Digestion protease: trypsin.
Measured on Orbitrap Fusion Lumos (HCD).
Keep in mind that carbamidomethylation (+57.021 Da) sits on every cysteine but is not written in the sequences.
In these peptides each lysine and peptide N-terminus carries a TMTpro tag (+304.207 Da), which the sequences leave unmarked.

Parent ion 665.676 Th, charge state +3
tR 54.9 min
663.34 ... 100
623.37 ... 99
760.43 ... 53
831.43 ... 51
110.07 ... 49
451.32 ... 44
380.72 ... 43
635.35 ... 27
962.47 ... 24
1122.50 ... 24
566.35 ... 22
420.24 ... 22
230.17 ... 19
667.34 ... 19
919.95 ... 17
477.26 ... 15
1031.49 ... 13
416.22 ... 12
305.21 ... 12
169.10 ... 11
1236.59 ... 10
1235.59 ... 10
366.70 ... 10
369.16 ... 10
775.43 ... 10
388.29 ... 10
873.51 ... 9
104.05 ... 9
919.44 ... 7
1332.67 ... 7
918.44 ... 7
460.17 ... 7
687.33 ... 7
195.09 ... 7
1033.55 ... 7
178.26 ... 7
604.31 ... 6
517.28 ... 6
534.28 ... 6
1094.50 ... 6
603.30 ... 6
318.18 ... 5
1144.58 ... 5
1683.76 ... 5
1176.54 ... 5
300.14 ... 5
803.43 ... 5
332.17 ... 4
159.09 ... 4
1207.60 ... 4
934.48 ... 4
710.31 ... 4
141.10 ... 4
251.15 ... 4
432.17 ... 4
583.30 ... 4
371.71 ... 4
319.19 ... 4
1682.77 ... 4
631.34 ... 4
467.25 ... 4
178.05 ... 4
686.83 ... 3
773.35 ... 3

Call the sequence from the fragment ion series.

Taking the precursor at m/z 665.676 with its charge of 3+, we get a neutral mass of 1994.006 Da.

Starting from water plus a proton (19.018), the y series reads from the C-terminus:
y1 451.32: +432.30 = K(+304.21)
y2 566.35: +115.03 = D
y3 623.37: +57.02 = G
y4 760.43: +137.06 = H
y5 873.51: +113.08 = L/I
y6 1033.55: +160.04 = C(+57.02)
y? 1332.67: +299.12 = a gap that this step does not resolve
Gap from the last y ion to MH+: 662.34 = a gap that this step does not resolve

b series (read from the N-terminus; start 1.007, a proton):
b1 420.24: +419.23 = D with the terminal +304.21
b2 477.26: +57.02 = G
b3 663.34: +186.08 = W
b5 831.43: +168.09 = possibly A + P (order not shown)
b6 962.47: +131.04 = M
b7 1122.50: +160.03 = C(+57.02)
b8 1235.59: +113.09 = L/I

Partial sequence: DGW(168.09 Da)MCLHGDK. L stands for leucine or isoleucine, which have the same mass.

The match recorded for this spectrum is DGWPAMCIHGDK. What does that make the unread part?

168.09 Da is PA, whose residues add up to 168.090.
The peptide's calculated mass is 1994.000 Da.

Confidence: 99%
What each peak is:
mz,ion
451.32,y1
566.35,y2
623.37,y3
760.43,y4
380.72,y4^2+
873.51,y5
1033.55,y6
517.28,y6^2+
1332.67,y9
420.24,b1
477.26,b2
663.34,b3
831.43,b5
962.47,b6
1122.50,b7
1235.59,b8
686.83,b9^2+
371.71,y4-H2O^2+
635.35,a3
803.43,a5
934.48,a6
1094.50,a7
1207.60,a8
141.10,internal-PA-CO
169.10,internal-PA
195.09,internal-HG
251.15,internal-IH
300.14,internal-PAM
460.17,internal-PAMC
710.31,internal-PAMCIH
104.05,imm(M)
110.07,imm(H)
159.09,imm(W)
305.21,tag ion
1236.59,b8 M+1